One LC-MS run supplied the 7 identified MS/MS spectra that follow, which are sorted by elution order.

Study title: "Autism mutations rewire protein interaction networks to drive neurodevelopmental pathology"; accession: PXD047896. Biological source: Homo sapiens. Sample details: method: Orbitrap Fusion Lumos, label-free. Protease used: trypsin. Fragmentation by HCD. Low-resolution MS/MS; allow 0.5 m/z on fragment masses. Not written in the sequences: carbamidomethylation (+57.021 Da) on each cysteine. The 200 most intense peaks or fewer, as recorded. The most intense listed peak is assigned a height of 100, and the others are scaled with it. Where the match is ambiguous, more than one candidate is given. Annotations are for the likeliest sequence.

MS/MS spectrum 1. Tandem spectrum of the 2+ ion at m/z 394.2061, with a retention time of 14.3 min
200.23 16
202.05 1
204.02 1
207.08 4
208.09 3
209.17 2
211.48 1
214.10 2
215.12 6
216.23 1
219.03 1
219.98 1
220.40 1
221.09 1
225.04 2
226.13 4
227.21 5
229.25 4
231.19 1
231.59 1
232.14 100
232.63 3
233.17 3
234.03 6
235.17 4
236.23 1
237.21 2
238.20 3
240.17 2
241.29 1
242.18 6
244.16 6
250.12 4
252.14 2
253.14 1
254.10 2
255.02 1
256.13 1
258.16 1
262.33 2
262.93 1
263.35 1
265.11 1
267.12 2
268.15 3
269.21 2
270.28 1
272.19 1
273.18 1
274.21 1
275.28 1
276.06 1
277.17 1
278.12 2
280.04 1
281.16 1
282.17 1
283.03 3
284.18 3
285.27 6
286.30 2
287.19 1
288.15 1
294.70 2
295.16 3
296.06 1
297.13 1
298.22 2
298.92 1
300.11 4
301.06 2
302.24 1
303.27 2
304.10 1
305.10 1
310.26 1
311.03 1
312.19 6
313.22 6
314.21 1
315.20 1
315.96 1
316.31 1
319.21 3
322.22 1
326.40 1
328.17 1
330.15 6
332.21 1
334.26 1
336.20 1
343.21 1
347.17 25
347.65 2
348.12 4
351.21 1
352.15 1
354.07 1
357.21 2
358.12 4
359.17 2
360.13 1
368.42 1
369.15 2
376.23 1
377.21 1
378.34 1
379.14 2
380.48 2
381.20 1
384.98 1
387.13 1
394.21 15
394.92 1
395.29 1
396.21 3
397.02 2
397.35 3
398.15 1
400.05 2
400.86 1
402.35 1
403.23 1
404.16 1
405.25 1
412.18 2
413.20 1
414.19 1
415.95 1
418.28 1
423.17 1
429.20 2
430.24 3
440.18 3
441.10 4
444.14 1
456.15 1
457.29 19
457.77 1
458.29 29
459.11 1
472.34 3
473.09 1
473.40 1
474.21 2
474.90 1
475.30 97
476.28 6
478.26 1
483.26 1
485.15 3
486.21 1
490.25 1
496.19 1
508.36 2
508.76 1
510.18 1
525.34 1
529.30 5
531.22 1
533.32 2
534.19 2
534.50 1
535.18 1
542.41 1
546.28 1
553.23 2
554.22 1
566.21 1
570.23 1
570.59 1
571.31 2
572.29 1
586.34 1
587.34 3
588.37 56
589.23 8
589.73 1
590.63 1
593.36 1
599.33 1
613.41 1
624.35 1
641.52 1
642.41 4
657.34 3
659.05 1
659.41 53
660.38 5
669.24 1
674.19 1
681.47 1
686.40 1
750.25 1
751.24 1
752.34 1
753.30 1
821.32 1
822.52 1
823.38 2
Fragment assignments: 200.23 (b(3)), 215.12 (y(2)-NH3), 232.14 (y(2)), 347.17 (y(3)), 457.29 (y(4)-H2O), 458.29 (y(4)-NH3), 459.11 (y(4)-NH3 iso1), 475.30 (y(4)), 476.28 (y(4) iso1), 588.37 (y(5)), 589.23 (y(5) iso1), 642.41 (y(6)-NH3), 659.41 (y(6)), 660.38 (y(6) iso1)
Assignment: GAAIQDGR
Match probability: 99%
Precursor error: -1.0 ppm

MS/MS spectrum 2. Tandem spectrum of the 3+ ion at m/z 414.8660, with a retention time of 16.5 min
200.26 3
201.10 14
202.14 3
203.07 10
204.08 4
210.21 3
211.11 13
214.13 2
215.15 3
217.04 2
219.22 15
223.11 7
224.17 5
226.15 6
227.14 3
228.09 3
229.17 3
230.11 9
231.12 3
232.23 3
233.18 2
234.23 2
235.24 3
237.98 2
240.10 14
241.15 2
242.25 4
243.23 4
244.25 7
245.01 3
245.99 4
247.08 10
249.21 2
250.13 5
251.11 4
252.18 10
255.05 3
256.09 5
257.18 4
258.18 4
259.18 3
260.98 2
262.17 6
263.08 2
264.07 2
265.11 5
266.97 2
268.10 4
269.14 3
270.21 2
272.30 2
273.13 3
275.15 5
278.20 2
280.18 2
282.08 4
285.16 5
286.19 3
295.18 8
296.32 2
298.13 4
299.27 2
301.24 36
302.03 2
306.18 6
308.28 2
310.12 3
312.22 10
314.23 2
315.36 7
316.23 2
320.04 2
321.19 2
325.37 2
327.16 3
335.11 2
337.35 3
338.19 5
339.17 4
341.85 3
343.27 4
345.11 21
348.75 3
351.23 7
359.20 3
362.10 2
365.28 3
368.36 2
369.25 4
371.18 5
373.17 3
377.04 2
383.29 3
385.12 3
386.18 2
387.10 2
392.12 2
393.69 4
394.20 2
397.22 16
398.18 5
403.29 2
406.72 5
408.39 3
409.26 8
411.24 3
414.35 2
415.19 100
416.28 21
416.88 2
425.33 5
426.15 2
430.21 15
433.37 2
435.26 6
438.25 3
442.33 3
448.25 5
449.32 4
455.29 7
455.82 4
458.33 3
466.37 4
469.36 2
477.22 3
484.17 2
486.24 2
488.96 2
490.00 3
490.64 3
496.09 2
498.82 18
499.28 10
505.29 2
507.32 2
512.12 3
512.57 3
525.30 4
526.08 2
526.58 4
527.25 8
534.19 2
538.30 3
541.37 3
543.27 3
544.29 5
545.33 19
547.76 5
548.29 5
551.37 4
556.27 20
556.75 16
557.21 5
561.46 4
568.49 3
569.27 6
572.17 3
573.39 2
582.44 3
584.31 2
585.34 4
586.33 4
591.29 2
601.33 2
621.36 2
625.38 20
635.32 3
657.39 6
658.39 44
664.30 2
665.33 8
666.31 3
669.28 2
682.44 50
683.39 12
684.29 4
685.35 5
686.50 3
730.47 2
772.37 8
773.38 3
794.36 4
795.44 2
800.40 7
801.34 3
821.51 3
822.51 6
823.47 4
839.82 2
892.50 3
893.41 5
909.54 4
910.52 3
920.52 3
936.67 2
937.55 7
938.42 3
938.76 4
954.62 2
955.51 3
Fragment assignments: 219.22 (a(2)), 247.08 (b(2)), 306.18 (a(3)), 312.22 (y(2)), 425.33 (y(3)), 426.15 (y(3) iso1), 455.29 (y(7)(2+)), 498.82 (y(8)(2+)), 556.27 (y(9)(2+)), 585.34 (y(4)), 658.39 (b(6)), 682.44 (y(5)), 683.39 (y(5) iso1), 909.54 (y(7)), 910.52 (y(7) iso1)
Assignment: MDSARPCLHR
Match probability: 99%
Precursor error: +0.3 ppm

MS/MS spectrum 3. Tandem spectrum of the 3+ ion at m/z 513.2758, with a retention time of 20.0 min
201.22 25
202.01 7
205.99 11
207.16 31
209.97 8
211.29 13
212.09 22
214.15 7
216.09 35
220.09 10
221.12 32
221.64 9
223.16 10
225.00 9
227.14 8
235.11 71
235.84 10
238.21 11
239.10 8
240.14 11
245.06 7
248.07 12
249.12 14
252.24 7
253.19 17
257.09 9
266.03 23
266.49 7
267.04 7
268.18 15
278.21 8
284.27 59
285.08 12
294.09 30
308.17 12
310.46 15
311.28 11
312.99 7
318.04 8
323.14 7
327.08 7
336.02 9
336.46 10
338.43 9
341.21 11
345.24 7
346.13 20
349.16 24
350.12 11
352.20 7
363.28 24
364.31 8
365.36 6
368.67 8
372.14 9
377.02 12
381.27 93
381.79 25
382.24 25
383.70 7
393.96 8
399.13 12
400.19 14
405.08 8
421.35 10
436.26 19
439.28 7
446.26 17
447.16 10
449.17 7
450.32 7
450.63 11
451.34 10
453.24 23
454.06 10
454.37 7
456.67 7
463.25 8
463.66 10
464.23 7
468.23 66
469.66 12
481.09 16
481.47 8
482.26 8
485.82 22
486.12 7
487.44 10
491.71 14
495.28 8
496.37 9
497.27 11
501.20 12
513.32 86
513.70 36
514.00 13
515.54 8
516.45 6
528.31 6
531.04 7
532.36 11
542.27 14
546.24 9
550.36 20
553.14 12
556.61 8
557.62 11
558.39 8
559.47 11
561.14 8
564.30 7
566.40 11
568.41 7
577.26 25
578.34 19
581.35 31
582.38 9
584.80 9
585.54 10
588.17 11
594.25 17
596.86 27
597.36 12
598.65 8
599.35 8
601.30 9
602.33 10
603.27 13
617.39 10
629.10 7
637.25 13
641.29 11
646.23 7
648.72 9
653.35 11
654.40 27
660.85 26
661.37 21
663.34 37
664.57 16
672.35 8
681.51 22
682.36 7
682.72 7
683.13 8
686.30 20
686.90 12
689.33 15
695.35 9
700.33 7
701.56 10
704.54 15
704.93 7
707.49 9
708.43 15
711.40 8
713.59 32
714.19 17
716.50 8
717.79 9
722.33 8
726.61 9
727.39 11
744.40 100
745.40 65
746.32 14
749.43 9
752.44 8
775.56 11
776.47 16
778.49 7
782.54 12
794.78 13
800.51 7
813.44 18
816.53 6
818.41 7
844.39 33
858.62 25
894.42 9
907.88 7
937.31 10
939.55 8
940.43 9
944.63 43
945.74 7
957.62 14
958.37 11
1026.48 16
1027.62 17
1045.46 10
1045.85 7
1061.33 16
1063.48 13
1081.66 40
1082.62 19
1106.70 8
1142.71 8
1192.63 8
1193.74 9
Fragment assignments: 201.22 (b(2)), 284.27 (y(2)), 341.21 (b(6)(2+)), 363.28 (y(3)-H2O), 364.31 (y(3)-H2O iso1), 381.27 (y(3)), 439.28 (b(4)-H2O), 451.34 (y(4)-NH3), 468.23 (y(4)), 581.35 (y(5)), 582.38 (y(5) iso1), 663.34 (b(6)-H2O), 744.40 (y(6)), 939.55 (b(8)-H2O), 944.63 (y(8)), 945.74 (y(8) iso1), 957.62 (b(8)), 1081.66 (y(9)), 1082.62 (y(9) iso1)
Assignment: ISQQHSIYISPHK
Match probability: 99%
Precursor error: +0.5 ppm

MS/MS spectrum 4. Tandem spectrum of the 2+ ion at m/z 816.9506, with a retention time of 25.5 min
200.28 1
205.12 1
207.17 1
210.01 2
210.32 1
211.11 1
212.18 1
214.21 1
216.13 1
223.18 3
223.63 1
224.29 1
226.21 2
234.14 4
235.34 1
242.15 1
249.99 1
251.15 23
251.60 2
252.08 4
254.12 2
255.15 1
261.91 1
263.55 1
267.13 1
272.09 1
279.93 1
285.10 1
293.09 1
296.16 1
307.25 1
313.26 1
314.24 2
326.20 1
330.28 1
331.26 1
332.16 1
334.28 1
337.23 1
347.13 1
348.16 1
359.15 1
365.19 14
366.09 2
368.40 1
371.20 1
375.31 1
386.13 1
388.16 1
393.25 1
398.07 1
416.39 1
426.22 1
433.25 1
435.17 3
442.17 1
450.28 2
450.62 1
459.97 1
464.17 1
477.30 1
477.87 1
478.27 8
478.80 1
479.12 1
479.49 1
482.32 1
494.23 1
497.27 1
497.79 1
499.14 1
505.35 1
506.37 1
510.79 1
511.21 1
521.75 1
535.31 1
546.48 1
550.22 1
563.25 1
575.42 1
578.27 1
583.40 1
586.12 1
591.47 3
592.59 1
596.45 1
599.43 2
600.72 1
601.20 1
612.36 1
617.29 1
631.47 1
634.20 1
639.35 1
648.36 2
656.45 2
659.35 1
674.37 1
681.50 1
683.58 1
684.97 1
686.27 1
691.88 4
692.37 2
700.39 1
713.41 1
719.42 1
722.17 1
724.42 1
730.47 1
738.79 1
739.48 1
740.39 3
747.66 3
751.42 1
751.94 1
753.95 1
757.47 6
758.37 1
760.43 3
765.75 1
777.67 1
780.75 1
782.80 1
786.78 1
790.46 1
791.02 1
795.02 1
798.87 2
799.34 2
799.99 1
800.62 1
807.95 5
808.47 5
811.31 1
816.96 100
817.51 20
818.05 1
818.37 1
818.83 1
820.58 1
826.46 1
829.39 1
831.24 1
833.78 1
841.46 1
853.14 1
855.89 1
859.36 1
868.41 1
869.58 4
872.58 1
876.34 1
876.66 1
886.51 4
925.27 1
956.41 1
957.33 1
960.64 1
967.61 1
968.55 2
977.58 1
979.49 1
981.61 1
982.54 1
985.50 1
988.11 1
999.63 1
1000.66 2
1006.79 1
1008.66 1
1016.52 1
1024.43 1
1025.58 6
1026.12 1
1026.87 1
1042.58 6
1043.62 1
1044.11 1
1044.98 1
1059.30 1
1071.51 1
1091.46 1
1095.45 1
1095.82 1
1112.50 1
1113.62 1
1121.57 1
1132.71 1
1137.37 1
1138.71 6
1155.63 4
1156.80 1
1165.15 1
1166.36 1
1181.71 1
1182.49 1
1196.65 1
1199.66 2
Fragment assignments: 223.18 (a(2)), 234.14 (b(2)-NH3), 251.15 (b(2)), 313.26 (y(2)-H2O), 314.24 (y(2)-NH3), 331.26 (y(2)), 337.23 (a(3)), 365.19 (b(3)), 366.09 (b(3) iso1), 450.28 (a(4)), 478.27 (b(4)), 591.47 (b(5)), 592.59 (b(5) iso1), 599.43 (y(6)), 631.47 (b(6)-NH3), 648.36 (b(6)), 656.45 (y(7)), 691.88 (y(14)(2+)), 730.47 (b(7)-NH3), 739.48 (y(8)-H2O), 740.39 (y(8)-NH3), 747.66 (b(7)), 757.47 (y(8)), 758.37 (y(8) iso1), 760.43 (y(15)(2+)), 807.95 (prec-H2O(2+)), 886.51 (y(9)), 968.55 (y(10)-NH3), 977.58 (b(9)), 985.50 (y(10)), 1025.58 (y(11)-NH3), 1042.58 (y(11)), 1043.62 (y(11) iso1), 1138.71 (y(12)-NH3), 1155.63 (y(12)), 1156.80 (y(12) iso1)
Assignment: LHNILGVETGGPGGRR
Match probability: 99%
Precursor error: +0.6 ppm

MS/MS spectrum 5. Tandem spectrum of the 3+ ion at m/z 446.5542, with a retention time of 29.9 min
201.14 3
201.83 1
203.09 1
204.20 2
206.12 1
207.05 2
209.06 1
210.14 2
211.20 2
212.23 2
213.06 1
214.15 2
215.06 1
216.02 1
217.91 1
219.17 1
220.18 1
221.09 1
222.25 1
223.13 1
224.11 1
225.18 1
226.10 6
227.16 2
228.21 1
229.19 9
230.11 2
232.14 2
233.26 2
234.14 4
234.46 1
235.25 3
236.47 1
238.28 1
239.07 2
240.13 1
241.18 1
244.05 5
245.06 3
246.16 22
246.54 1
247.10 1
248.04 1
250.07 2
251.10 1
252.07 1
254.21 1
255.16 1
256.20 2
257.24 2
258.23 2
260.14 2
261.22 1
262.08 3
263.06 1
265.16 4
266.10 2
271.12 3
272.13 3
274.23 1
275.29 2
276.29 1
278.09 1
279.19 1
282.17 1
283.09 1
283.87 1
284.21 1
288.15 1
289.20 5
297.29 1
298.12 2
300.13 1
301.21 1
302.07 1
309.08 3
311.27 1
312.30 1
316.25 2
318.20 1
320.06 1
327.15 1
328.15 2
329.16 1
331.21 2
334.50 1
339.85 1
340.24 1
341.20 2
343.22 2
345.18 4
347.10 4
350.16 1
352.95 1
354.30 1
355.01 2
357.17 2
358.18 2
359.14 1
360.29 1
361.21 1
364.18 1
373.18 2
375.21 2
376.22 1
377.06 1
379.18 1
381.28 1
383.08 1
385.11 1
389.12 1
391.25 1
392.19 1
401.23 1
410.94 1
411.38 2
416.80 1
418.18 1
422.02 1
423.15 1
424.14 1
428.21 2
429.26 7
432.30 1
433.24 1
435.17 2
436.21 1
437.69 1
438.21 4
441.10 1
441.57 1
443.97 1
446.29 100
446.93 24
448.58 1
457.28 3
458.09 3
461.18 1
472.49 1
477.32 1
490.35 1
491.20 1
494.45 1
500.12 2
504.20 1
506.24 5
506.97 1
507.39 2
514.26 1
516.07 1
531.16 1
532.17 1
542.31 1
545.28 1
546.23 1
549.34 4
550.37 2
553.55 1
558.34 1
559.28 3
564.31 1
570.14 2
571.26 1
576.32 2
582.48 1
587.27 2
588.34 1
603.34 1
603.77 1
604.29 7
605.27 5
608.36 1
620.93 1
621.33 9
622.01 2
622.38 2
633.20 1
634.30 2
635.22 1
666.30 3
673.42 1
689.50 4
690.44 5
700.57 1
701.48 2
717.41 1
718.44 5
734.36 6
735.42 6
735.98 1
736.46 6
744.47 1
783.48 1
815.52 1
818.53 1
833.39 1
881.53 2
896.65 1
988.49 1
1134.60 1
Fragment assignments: 214.15 (b(2)), 229.19 (b(4)(2+)), 275.29 (y(2)), 343.22 (b(3)), 429.26 (a(4)), 435.17 (y(3)), 436.21 (y(3) iso1), 457.28 (b(4)), 506.24 (y(4)), 604.29 (b(5)), 621.33 (y(5)), 734.36 (y(6)), 881.53 (y(7))
Assignment: NVENFLDACKK
Match probability: 90%
Precursor error: -2.8 ppm

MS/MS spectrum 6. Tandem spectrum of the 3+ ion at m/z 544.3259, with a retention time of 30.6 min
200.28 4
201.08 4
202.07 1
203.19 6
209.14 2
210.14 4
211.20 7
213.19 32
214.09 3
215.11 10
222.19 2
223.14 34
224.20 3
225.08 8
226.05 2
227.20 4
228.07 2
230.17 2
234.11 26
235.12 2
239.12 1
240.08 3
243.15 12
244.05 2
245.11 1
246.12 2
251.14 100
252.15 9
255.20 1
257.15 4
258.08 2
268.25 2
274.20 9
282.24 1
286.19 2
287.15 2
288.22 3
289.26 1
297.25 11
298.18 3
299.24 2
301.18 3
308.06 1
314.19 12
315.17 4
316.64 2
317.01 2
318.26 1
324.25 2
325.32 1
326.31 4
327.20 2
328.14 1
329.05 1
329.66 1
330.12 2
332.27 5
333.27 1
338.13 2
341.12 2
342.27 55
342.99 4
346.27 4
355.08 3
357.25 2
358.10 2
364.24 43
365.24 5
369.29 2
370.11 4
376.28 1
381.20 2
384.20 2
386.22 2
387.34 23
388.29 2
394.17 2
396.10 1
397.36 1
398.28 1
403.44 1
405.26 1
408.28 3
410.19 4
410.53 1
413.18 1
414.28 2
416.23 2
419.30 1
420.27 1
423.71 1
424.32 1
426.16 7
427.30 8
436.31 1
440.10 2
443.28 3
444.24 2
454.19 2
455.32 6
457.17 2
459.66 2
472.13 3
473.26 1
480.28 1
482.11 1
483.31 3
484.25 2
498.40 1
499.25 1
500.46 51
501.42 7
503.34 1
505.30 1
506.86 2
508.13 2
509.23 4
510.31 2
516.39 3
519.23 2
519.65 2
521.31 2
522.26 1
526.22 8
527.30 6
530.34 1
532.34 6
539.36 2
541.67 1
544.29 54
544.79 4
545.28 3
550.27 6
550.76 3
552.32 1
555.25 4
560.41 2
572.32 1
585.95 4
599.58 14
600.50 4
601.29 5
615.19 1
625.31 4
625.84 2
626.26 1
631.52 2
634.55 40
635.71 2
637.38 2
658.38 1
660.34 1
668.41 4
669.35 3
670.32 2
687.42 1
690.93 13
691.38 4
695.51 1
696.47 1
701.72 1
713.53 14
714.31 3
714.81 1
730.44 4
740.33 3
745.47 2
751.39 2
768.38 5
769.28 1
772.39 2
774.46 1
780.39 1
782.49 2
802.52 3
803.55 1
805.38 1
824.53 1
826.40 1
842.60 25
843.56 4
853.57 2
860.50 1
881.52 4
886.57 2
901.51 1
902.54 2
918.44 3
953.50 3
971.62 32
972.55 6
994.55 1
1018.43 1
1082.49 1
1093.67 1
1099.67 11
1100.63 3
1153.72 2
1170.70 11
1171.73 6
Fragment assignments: 223.14 (a(2)), 251.14 (b(2)), 274.20 (y(2)), 346.27 (b(3)-H2O), 364.24 (b(3)), 365.24 (b(3) iso1), 387.34 (y(3)), 388.29 (y(3) iso1), 500.46 (y(4)), 501.42 (y(4) iso1), 532.34 (b(5)), 585.95 (y(10)(2+)), 599.58 (y(5)), 600.50 (y(5) iso1), 634.55 (y(11)(2+)), 690.93 (y(12)(2+)), 713.53 (y(6)), 842.60 (y(7)), 843.56 (y(7) iso1), 971.62 (y(8)), 972.55 (y(8) iso1), 1099.67 (y(9)), 1100.63 (y(9) iso1), 1170.70 (y(10)), 1171.73 (y(10) iso1)
Assignment: IHLPAKEENVILVR
Match probability: 99%
Precursor error: -0.5 ppm

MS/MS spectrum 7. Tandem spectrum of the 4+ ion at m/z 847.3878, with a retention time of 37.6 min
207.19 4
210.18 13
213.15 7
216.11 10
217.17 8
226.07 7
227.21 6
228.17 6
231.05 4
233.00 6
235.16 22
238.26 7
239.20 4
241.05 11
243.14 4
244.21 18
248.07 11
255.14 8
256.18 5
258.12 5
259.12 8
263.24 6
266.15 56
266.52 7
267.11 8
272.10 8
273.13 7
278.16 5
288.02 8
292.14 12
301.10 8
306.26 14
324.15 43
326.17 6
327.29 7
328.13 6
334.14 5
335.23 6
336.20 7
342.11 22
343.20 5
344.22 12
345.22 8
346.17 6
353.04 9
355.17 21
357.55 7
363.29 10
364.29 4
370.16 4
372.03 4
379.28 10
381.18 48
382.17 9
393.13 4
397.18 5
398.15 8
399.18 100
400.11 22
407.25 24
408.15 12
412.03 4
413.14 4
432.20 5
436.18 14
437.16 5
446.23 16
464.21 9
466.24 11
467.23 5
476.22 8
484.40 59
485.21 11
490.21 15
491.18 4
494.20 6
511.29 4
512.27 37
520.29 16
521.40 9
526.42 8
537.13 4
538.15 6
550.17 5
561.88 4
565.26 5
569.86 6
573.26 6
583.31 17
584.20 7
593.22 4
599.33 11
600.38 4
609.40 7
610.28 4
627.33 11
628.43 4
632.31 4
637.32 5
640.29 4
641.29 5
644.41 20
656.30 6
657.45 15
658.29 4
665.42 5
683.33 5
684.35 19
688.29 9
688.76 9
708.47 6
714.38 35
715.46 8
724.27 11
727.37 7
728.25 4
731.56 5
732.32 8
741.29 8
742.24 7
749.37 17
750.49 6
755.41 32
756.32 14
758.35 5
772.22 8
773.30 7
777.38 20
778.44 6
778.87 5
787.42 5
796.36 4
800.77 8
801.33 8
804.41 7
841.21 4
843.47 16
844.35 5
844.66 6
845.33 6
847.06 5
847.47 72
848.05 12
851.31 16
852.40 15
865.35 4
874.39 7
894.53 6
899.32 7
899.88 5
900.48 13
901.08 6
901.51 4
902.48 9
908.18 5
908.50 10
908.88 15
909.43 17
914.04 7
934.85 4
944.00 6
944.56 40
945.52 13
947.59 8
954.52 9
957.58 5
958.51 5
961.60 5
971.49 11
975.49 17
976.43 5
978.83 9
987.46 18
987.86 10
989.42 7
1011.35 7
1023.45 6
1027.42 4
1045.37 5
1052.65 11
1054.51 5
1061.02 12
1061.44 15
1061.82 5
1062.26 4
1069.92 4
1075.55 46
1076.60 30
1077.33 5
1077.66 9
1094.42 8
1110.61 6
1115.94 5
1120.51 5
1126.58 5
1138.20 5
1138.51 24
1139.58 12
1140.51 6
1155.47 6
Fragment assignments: 213.15 (a(2)), 241.05 (b(2)), 306.26 (y(2)), 324.15 (b(3)-H2O), 342.11 (b(3)), 381.18 (b(4)-H2O), 399.18 (b(4)), 400.11 (b(4) iso1), 407.25 (y(3)), 512.27 (b(5)), 520.29 (y(4)), 583.31 (b(6)), 584.20 (b(6) iso1), 640.29 (b(7)), 657.45 (y(5)), 658.29 (y(5) iso1), 714.38 (y(6)), 715.46 (y(6) iso1), 749.37 (a(8)), 777.38 (b(8)), 778.44 (b(8) iso1), 843.47 (y(7)), 844.35 (y(7) iso1), 874.39 (b(9)), 908.50 (y(16)(2+)), 944.56 (y(8)), 945.52 (y(8) iso1), 975.49 (b(10)), 976.43 (b(10) iso1), 987.46 (y(18)(2+)), 1061.02 (y(19)(2+)), 1075.55 (y(9)), 1076.60 (y(9) iso1), 1138.51 (b(11)), 1139.58 (b(11) iso1)
Assignment: (pyro)-QETGIAGHPTYQFSANTGPAHYMTEGHLTMR
Match probability: 99%
Precursor error: -0.7 ppm